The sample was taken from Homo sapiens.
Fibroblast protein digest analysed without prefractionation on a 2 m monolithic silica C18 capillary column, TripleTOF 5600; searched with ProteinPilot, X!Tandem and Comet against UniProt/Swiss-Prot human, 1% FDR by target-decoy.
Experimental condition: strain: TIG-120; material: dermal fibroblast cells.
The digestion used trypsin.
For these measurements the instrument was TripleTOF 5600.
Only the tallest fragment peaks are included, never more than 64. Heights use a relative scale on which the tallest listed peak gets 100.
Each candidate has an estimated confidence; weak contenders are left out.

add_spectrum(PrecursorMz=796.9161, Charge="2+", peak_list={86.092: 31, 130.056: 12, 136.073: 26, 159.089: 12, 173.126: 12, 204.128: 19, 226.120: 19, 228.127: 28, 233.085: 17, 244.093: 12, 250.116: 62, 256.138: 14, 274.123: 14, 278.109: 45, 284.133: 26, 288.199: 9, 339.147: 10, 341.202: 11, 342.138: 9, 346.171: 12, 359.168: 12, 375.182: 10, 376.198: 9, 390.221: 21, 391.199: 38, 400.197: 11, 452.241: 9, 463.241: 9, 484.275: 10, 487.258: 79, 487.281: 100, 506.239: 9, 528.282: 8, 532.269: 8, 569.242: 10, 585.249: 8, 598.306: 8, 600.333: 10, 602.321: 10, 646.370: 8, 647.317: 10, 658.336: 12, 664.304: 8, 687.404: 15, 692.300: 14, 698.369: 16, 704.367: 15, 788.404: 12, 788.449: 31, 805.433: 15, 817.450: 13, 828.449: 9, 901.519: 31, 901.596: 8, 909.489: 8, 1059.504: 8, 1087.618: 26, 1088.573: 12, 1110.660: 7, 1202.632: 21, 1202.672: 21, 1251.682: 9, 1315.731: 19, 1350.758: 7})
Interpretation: NYLDWLTSIPWGK, very likely
Chemical formula: C77H109N17O20; Monoisotopic mass: 1591.8035 Da; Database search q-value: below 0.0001; Protein: Lon protease homolog, mitochondrial (LONP1, P36776); Neutral mass: 1591.818 Da; Residues the ladder does not order: N1-Y2, D4-W5, L6-I9, W11-K13
Fragment ions: 487.258 y4 | 250.116 a2 | 278.109 b2 | 391.199 b3 | 901.519 y8 | 136.073 Y immonium | 1202.632 y10 | 390.221 y3 | 1315.731 y11 | 692.300 b5 | 788.404 precursor-17^2+ | 528.282 int. LDWL